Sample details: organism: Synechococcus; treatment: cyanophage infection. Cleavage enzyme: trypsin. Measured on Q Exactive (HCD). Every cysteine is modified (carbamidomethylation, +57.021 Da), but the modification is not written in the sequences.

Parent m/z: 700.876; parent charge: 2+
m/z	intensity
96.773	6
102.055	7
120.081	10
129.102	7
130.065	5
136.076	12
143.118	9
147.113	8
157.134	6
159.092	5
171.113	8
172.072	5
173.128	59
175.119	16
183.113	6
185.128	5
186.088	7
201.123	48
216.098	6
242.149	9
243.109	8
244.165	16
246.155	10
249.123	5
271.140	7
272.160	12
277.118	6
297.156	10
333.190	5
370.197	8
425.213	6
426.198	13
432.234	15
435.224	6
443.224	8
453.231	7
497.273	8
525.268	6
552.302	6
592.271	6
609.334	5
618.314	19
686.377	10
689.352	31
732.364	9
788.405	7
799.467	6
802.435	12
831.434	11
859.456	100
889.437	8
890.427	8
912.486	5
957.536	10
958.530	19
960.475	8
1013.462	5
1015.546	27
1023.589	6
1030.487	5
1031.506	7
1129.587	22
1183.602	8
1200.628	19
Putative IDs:
- SLANGVGLAWWAR [very strong, 99%]
Modifications: none
Calculated monoisotopic mass: 1399.7361 Da
Bond coverage: 11 of 12
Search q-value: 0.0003
Neutral mass: 1399.737 Da
Residues the ladder does not order: S1-L2
Identified fragments: 143.118 [int(GL-CO)], 157.134 [int(LA-CO)], 159.092 [imm W], 171.113 [int(GL)], 172.072 [int(NG)], 173.128 [a2], 175.119 [y1], 183.113 [b2-H2O], 185.128 [int(LA)], 186.088 [int(AN)], 201.123 [b2], 242.149 [int(GLA)], 243.109 [int(ANG)], 244.165 [a3], 246.155 [y2], 271.140 [int(NGV)], 272.160 [b3], 425.213 [b5-H2O], 426.198 [b5-NH3], 432.234 [y3], 443.224 [b5], 525.268 [b6-NH3], 618.314 [y4], 689.352 [y5], 802.435 [y6], 859.456 [y7], 958.530 [y8], 1015.546 [y9], 1129.587 [y10], 1183.602 [y11-NH3], 1200.628 [y11]